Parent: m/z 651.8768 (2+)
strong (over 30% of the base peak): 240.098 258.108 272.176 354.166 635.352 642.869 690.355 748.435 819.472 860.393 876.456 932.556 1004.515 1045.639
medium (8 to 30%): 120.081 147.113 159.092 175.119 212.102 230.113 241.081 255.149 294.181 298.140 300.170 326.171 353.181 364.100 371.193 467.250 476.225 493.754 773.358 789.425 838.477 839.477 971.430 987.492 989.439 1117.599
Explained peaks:
147.113	y1 +K
294.181	y2 +F
635.352	y5 +NQV
748.435	y6 +I
819.472	y7 +A
932.556	y8 +L
1045.639	y9 +I
258.108	b2 +QE
371.193	b3 +I
240.098	b2-H2O
241.081	b2-NH3
353.181	b3-H2O
354.166	b3-NH3
467.250	b4-NH3
230.113	a2
642.869	p-H2O 2+
120.081	imm(F)
Best match: QEILAINQVFK
Estimated probability: 99%
Modifications: none | Formula: C60H99N15O17 | Calculated monoisotopic mass: 1301.7343 Da | Error: +3.6 ppm | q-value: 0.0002 | Precursor neutral mass: 1301.739 Da

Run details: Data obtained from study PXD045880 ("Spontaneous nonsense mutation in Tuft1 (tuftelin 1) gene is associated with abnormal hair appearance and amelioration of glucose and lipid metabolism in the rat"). Organism(s): Rattus norvegicus. The study asks how a spontaneous nonsense mutation in the Tuft1 gene, found in the BXH6 recombinant inbred rat strain, affects glucose and lipid metabolism. Liver proteomes of four wild-type and four Tuft1 mutant BXH6 rats were compared by label-free DDA proteomics. Sample conditions: strain: BXH6 recombinant inbred; material: liver; genotype: wild type. Enzyme: trypsin. Instrument: Orbitrap Exploris 480; fragmentation: HCD.